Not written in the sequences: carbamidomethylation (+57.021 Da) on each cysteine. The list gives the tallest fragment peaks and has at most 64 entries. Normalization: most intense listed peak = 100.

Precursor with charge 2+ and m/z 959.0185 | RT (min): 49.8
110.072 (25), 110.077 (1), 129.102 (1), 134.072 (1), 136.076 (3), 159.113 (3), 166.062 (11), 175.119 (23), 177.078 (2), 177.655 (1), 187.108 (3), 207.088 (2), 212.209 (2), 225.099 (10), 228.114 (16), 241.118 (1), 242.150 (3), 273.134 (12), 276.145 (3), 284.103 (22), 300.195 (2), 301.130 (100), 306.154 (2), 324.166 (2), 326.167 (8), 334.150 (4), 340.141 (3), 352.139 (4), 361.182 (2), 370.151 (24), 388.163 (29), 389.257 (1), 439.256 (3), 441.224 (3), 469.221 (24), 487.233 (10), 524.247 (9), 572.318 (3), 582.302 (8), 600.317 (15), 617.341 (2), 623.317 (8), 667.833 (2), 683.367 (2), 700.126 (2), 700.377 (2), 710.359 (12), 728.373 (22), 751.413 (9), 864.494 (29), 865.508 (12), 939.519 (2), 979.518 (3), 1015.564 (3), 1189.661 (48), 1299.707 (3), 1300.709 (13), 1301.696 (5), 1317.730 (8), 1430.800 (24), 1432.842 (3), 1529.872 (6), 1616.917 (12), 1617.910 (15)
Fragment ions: y1 +R (175.119), y3 +AD (361.182), y4 +Y (524.247), y5 +V (623.317), y6 +K (751.413), y7 +I (864.494), y8 +D (979.518), y10 +PL (1189.661), y11 +Q (1317.730), y12 +L (1430.800), y13 +V (1529.872), y14 +S (1616.917), b2 +YH (301.130), b3 +S (388.163), b4 +V (487.233), b5 +L (600.317), b6 +Q (728.373), y11-H2O (1299.707), b3-H2O (370.151), b4-H2O (469.221), b5-H2O (582.302), b6-H2O (710.359), a2 (273.134), a5 (572.318), a6 (700.377), int(SV-CO) (159.113), int(SV) (187.108), int(HS-H2O) (207.088), int(HS) (225.099), int(LQ) (242.150), int(SVL) (300.195), int(HSV-H2O) (306.154), int(HSV) (324.166), int(PLDI) (439.256), imm H (110.072), imm Y (136.076), y14 isotope (1617.910)
Sequences that fit:
1. YHSVLQPLDIKVYADR (0.99)
Elemental formula: C88H137N23O25
Monoisotopic mass: 1916.0156 Da
Mass error: +3.6 ppm
Explained intensity: 80%
Bond coverage: 12 of 15
Stretches of unproven order: Y1-H2, P7-L8, A14-D15

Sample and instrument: The biological material was derived from Homo sapiens. Protease used: trypsin. Fragmentation method: HCD.